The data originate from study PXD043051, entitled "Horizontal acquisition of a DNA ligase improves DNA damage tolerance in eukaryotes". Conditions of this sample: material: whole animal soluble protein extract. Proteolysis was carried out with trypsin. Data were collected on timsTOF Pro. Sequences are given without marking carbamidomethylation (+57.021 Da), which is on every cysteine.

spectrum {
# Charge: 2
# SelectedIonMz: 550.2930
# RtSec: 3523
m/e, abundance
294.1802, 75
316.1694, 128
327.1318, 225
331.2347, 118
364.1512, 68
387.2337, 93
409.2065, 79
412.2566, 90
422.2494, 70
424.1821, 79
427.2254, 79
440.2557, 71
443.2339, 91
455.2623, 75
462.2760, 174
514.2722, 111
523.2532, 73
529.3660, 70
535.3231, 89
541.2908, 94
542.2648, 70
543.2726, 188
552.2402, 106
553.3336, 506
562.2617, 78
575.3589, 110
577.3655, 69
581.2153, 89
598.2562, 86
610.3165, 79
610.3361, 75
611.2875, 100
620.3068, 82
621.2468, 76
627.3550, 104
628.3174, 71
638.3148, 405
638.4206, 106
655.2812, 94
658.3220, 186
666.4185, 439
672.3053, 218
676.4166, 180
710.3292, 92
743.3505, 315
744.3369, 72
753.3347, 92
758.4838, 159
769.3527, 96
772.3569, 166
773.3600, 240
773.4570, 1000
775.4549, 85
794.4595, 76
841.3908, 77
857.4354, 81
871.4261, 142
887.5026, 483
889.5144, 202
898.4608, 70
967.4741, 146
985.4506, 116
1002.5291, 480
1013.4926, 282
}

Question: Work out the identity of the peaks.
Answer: 331.2347 (y3 +ALK); 462.2760 (y4 +M); 575.3589 (y5 +L); 773.4570 (y7 +PT); 387.2337 (y7^2); 887.5026 (y8 +N); 1002.5291 (y9 +D); 327.1318 (b3 +PDN); 424.1821 (b4 +P); 638.3148 (b6 +TL); 769.3527 (b7 +M); 620.3068 (b6-18); 610.3165 (a6); 541.2908 (precursor-18^2); 316.1694 (internal LMA); 443.2339 (internal PTLM); 514.2722 (internal PTLMA); 627.3550 (internal PTLMAL)

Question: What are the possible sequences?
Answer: PDNPTLMALK
Conf.: 99%

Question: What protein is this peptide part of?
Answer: Mitochondrial import receptor subunit TOM70 (OKA104_LOCUS22648, A0A814YNF5, Adineta steineri), residues 474 to 483; it is shared, with other genes numbering 4.

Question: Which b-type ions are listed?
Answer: b3, b4, b6 and b7.